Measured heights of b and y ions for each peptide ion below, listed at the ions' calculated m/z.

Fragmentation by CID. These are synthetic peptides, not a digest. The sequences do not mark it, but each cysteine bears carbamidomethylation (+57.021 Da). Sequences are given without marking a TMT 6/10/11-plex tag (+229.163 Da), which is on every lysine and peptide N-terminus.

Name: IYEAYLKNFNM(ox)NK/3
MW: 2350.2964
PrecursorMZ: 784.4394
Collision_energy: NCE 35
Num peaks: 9
343.2543 25 b_1
635.3602 50 b_3
670.4049 100 b_7^2
727.4264 50 b_8^2
751.3970 25 y_4
800.9606 50 b_9^2
857.9821 50 b_10^2
858.9790 75 y_10^2
1005.0320 50 y_12^2

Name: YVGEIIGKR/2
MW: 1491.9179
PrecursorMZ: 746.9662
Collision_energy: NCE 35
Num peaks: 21
351.7448 1 y_4^2
393.2336 85 b_1
408.2869 8 y_5^2
472.8082 4 y_6^2
492.3019 45 b_2
501.3189 9 y_7^2
532.3768 9 y_2
549.3234 16 b_3
550.8531 14 y_8^2
589.3983 26 y_3
659.9104 52 b_8^2
678.3660 97 b_4
702.4824 44 y_4
791.4501 39 b_5
815.5665 70 y_5
904.5341 33 b_6
944.6090 17 y_6
961.5556 9 b_7
1001.6305 100 y_7
1100.6989 86 y_8
1318.8135 44 b_8

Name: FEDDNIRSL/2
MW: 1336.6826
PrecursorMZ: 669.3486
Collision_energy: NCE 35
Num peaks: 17
219.1339 2 y_2
244.6632 2 y_4^2
359.1981 2 y_6^2
375.2350 3 y_3
377.2386 9 b_1
488.3191 5 y_4
506.2812 17 b_2
560.2852 73 b_7^2
602.3621 99 y_5
603.8013 37 b_8^2
621.3082 94 b_3
717.3890 78 y_6
736.3351 100 b_4
832.4159 16 y_7
850.3781 28 b_5
961.4585 13 y_8
963.4621 20 b_6

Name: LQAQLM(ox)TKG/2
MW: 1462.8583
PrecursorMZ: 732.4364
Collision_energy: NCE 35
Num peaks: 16
343.2543 26 b_1
433.2972 18 y_2
471.3128 31 b_2
534.3448 20 y_3
542.3500 23 b_3
561.3129 2 y_8^2
670.4086 27 b_4
681.3802 20 y_4
694.9204 100 b_8^2
783.4926 21 b_5
794.4644 11 y_5
922.5229 10 y_6
930.5280 15 b_6
993.5601 17 y_7
1031.5757 5 b_7
1121.6187 22 y_8

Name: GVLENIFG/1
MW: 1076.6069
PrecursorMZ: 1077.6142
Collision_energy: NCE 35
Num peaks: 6
386.2601 8 b_2
499.3441 11 b_3
628.3867 26 b_4
742.4297 73 b_5
855.5137 100 b_6
1002.5822 59 b_7

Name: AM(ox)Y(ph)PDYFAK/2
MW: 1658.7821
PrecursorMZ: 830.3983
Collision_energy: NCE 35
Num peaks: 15
301.2073 13 b_1
376.2757 16 y_1
447.3128 14 y_2
448.2427 8 b_2
594.3813 13 y_3
691.2724 13 b_3
757.4446 100 y_4
872.4716 2 y_5
903.3521 63 b_5
969.5243 31 y_6
1066.4154 9 b_6
1212.5540 4 y_7
1213.4839 12 b_7
1284.5210 11 b_8
1359.5894 7 y_8

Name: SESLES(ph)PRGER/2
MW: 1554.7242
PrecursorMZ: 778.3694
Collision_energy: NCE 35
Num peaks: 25
304.1616 5 y_2
307.6721 2 y_5^2
317.2022 11 b_1
361.1830 27 y_3
446.2448 59 b_2
455.6926 3 y_7^2
512.2346 3 y_8^2
517.2841 5 y_4
533.2769 34 b_3
555.7506 6 y_9^2
598.2815 6 b_8^2
614.3369 100 y_5
620.2719 10 y_10^2
626.7922 8 b_9^2
646.3609 68 b_4
691.3135 31 b_10^2
910.3778 12 y_7
942.4019 5 b_6
1023.4619 8 y_8
1039.4546 1 b_7
1110.4939 33 y_9
1195.5558 13 b_8
1239.5365 3 y_10
1252.5773 3 b_9
1381.6198 29 b_10